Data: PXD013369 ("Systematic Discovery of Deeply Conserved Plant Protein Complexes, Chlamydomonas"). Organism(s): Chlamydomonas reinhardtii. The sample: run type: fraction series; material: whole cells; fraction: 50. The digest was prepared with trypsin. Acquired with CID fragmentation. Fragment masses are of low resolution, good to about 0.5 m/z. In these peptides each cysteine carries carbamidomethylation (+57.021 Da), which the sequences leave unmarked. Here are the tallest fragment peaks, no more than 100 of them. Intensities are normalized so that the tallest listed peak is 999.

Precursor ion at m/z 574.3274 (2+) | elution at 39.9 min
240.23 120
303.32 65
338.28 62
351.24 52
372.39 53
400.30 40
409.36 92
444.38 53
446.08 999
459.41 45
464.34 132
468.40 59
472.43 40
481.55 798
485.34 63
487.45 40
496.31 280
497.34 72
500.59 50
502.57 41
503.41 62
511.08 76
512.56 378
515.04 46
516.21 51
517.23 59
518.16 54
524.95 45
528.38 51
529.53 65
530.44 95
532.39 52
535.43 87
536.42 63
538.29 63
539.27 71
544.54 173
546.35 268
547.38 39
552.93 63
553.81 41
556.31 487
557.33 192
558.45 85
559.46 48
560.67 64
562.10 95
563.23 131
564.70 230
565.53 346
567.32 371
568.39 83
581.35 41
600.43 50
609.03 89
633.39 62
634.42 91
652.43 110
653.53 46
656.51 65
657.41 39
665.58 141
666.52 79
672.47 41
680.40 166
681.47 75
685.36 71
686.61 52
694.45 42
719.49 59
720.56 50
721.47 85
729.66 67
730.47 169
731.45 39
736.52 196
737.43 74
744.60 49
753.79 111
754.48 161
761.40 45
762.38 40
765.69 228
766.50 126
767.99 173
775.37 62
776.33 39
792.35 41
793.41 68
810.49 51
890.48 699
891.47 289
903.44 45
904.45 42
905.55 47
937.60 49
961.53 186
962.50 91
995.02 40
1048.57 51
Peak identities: y2 +YR 338.28 | y3 +A 409.36 | y4 +S 496.31 | y5 +A 567.32 | y6 +L 680.40 | y8 +PL 890.48 | y8^2+ 446.08 | y9 +A 961.53 | y9^2+ 481.55 | y10 +S 1048.57 | b5 468.40 | b6 +L 581.35 | b7 +A 652.43 | b9 +SA 810.49 | b3-H2O 240.23 | b7-H2O 634.42 | b8-H2O 721.47 | precursor-H2O^2+ 565.53 | y4 isotope 497.34 | y5 isotope 568.39 | b7 isotope 653.53 | y6 isotope 681.47 | y8 isotope 891.47 | y9 isotope 962.50
Peptide call: VSAPLLASAYR, probability 99%
Formula: C52H86N14O15 | Precursor error: +0.5 ppm | Cleavages seen: 8 of 10 | From protein: Macro domain-containing protein (CHLRE_07g336850v5, A0A2K3DK97) | Location: 102-112 | Taxon: Chlamydomonas reinhardtii | Precursor neutral mass: 1146.640 Da | Residues whose order the peaks leave open: P4-L5, Y10-R11